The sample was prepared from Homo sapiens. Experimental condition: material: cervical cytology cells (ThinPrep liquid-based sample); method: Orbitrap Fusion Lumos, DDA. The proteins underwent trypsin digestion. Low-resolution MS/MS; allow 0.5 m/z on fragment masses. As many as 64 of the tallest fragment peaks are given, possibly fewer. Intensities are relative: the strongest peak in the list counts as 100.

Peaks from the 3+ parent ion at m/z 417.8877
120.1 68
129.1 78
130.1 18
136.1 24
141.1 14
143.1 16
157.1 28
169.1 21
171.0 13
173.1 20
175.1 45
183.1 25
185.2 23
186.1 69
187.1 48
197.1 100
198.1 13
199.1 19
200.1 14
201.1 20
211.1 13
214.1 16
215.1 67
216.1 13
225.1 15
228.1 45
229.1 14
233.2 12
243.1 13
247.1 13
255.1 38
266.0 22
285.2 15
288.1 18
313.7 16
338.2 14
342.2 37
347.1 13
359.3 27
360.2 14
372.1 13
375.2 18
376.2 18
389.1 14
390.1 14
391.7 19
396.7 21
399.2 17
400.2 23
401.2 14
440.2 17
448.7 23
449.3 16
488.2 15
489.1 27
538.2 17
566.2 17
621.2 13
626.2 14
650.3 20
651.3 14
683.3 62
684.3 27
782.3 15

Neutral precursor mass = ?
By the relation M = (m/z − 1.00728) × 3, M is 1250.641 Da.

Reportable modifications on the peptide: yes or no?
No, nothing to report.

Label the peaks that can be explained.
imm(F) 120.1
a2 215.1
b2-H2O 225.1
b2 243.1
y2 255.1
b5++ 285.2
y5++ or b6++ 313.7
b3-H2O 338.2
y6++ 342.2
y7++ 391.7
y8++ 448.7
y4 489.1
y5 or b6 626.2
y6 683.3
y6 isotope 684.3
y7 782.3

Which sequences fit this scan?
EIINVGHSFHV 99%

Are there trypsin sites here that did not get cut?
Missed cleavages: none.

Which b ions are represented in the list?
b2 and b5.

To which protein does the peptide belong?
Carbonic anhydrase 1 (CA1, P00915), residues 59 to 69.